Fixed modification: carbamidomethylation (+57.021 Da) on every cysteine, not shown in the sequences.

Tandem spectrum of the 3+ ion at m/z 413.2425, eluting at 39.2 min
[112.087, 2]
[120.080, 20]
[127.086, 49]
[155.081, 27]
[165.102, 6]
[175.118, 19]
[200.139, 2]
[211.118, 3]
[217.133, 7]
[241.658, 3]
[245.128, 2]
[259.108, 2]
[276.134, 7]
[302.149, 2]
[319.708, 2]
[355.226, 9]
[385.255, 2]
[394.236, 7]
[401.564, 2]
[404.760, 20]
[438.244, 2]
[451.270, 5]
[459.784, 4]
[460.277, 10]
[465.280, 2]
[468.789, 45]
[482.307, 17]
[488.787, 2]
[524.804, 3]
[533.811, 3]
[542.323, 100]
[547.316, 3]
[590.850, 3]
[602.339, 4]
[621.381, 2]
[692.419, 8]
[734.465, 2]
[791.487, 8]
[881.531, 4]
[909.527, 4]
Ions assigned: imm R-NH3 (112.087); imm F (120.080); a2 (127.086); b2 (155.081); y1 (175.118); int PF-CO (217.133); y4^2 (241.658); int PF (245.128); int FQ (276.134); b3 (302.149); y5^2 (319.708); y6^2 (355.226); y3 (385.255); y10^3 (394.236); y7^2 (404.760); y8-NH3^2 (460.277); y4-NH3 (465.280); y8^2 (468.789); y4 (482.307); y9-NH3^2 (533.811); y9^2 (542.323); y10^2 (590.850); y5-NH3 (621.381); y6-NH3 (692.419); y7-NH3 (791.487)
First choice: GPFQVARPPIR, probability 50%; or GPFQVARPPLR, probability 50%
Observed mass: 1236.706 Da

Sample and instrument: Recorded for this sample: organism: Brassica napus; material: rapeseed protein isolate; extract: alkaline extraction, acid precipitation, soluble at pH 7.2, ultrafiltration 3 kDa. Cleavage enzyme: trypsin. Mass spectrometer Orbitrap Exploris 480, fragmentation HCD.